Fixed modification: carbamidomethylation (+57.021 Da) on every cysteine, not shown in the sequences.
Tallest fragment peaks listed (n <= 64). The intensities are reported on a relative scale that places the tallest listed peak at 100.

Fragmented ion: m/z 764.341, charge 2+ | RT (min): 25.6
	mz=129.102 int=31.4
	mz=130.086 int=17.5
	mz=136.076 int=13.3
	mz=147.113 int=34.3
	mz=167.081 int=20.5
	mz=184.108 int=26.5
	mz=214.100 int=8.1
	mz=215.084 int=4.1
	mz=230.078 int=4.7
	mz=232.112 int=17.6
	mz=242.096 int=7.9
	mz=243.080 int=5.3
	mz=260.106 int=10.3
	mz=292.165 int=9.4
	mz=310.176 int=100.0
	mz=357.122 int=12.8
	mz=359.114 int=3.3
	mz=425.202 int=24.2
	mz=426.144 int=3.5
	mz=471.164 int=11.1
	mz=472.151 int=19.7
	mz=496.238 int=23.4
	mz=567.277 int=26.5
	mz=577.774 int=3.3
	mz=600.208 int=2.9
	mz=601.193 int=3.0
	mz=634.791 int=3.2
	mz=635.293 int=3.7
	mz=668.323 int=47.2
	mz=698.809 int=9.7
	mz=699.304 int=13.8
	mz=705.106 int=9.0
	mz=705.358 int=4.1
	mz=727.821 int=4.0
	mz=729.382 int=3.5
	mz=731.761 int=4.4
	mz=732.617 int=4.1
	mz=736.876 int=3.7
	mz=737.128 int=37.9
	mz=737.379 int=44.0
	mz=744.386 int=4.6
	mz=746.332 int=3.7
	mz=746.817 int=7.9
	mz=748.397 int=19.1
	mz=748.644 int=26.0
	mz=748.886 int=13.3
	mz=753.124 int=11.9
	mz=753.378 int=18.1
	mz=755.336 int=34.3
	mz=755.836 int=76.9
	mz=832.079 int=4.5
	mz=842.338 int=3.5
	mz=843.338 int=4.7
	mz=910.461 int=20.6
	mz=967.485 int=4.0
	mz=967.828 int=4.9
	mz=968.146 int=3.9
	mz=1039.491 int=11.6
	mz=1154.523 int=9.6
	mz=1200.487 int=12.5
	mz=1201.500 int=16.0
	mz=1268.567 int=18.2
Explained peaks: y1 147.113; y2 310.176; y3 425.202; y4 496.238; y5 567.277; y6 668.323; y7 910.461; y9 1154.523; y9^2+ 577.774; y10 1268.567; y10^2+ 634.791; b2 260.106; y1-H2O 129.102; y1-NH3 130.086; y2-H2O 292.165; b2-H2O 242.096; b2-NH3 243.080; b3-NH3 357.122; b4-H2O 471.164; b4-NH3 472.151; b5-H2O 600.208; b5-NH3 601.193; b6-H2O 842.338; b10-H2O 1200.487; a2 232.112; p-H2O^2+ 755.336; internal-ND 230.078; Imm-Y 136.076; y10^2+ iso1 635.293; b10-H2O iso1 1201.500
Likeliest peptide: QMNDEK(+114.04)TAADYK (prob. 0.99)
Modifications: a diglycine remnant of ubiquitin on K6
Formula: C62H98N18O25S
Calculated mass: 1526.6671 Da
Share of listed intensity explained: 57%
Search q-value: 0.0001
Taxon: Mus musculus
Measured neutral mass: 1526.667 Da
Order not fixed by the main ion series: Q1-M2, D4-E5

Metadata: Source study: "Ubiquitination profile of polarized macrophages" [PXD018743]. Sample source (organism): Mus musculus. For digestion, trypsin was used. Instrument and fragmentation method: Q Exactive, HCD.